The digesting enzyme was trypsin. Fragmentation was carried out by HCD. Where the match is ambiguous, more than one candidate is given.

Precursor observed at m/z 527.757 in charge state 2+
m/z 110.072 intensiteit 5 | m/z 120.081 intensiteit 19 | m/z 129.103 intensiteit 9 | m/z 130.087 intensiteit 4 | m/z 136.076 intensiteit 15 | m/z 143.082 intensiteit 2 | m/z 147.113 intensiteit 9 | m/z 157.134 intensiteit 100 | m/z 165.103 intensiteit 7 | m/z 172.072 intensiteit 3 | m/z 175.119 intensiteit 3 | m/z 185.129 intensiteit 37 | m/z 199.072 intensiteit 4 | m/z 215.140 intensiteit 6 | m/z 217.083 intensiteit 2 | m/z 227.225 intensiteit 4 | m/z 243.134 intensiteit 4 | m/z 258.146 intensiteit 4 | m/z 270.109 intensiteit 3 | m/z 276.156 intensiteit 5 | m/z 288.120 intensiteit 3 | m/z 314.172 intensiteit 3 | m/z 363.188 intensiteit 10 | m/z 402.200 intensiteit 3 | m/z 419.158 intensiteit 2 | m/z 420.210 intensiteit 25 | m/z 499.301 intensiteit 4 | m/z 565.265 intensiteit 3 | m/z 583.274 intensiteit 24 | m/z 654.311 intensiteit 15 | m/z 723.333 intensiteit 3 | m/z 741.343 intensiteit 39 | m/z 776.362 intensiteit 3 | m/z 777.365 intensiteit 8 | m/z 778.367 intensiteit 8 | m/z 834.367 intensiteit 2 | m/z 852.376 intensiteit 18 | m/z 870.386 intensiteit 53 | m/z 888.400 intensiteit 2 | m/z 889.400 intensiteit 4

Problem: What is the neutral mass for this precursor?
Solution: 1053.499 Da; that is (m/z − 1.00728) times 2.

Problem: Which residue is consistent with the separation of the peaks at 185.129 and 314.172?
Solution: The gap equals 129.043 and corresponds to glutamate (E), which has a residue mass of 129.043.

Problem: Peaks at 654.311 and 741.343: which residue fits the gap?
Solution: A difference of 87.032 is observed; it matches serine (S), residue mass 87.032.

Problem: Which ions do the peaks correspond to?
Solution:
mz,ion
147.113,y1 +K
276.156,y2 +E
363.188,y3 +S
420.210,y4 +G
583.274,y5 +Y
654.311,y6 +A
741.343,y7 +S
870.386,y8 +E
185.129,b2 +AL
314.172,b3 +E
129.103,y1-H2O
130.087,y1-NH3
258.146,y2-H2O
402.200,y4-H2O
565.265,y5-H2O
723.333,y7-H2O
852.376,y8-H2O
157.134,a2
199.072,ES-H2O internal
215.140,LE-CO internal
217.083,ES internal
243.134,LE internal
270.109,ESA-H2O internal
288.120,ESA internal
136.076,Y immonium

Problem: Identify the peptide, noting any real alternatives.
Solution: ALESAYGSEK
Confidence: 99%
Not ruled out: none found